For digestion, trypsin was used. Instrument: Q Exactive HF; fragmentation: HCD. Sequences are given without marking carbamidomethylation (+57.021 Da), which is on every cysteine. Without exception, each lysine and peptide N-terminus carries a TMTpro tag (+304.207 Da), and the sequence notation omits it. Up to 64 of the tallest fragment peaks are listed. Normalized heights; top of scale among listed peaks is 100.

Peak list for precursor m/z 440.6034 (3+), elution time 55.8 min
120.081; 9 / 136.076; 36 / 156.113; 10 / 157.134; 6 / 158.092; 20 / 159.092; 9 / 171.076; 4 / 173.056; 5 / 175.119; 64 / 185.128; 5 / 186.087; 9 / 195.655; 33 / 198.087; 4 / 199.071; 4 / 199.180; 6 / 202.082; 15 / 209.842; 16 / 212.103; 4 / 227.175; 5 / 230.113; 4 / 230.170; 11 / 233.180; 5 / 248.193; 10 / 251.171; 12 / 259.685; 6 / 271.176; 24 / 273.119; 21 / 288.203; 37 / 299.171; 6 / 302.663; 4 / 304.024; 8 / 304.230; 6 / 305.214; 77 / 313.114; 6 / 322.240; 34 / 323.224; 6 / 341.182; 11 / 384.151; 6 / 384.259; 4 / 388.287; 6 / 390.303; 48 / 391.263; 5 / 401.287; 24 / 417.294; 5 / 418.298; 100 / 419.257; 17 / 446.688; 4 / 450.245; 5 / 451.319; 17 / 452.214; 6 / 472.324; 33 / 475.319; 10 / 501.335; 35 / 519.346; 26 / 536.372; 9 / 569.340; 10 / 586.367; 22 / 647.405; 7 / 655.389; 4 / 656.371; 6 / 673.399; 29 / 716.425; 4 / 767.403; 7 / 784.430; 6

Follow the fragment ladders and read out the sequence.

The 3+ precursor ion, m/z 440.6034, has neutral mass 1318.788 Da.

y ladder, read from the C-terminal end, beginning with water plus a proton (19.018):
y1 175.119: +156.101 = R
y2 288.203: +113.084 = L/I
y3 401.287: +113.084 = L/I
y4 472.324: +71.037 = A
y5 586.367: +114.043 = N
y6 673.399: +87.032 = S
MH+ exceeds the last y ion by 646.40, corresponding to a gap that may be R + W, after taking off the terminal +304.21 (this step gives no order)

b ladder, read from the N-terminal end, beginning with a proton (1.007):
b1 418.298: +417.291 = L/I with the terminal +304.21
b2 519.346: +101.048 = T
b3 647.405: +128.059 = Q

Peptide: ITQSNAILR | calculated mass: 1318.789 Da. Telling L from I takes more than these masses.

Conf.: 0.99
Assignments: 157.13 [int AI-CO], 158.09 [y1-NH3], 175.12 [y1], 185.13 [int AI], 186.09 [int NA], 199.18 [int IL-CO], 202.08 [int SN], 212.10 [int TQ-H2O], 227.18 [int IL], 230.11 [int TQ], 271.18 [y2-NH3], 273.12 [int SNA], 288.20 [y2], 299.17 [int NAI], 305.21 [cleaved tag], 384.26 [y3-NH3], 390.30 [a1], 401.29 [y3], 418.30 [b1], 472.32 [y4], 501.34 [b2-H2O], 519.35 [b2], 569.34 [y5-NH3], 586.37 [y5], 647.41 [b3], 655.39 [y6-H2O], 656.37 [y6-NH3], 673.40 [y6], 716.43 [b4-H2O], 784.43 [y7-NH3]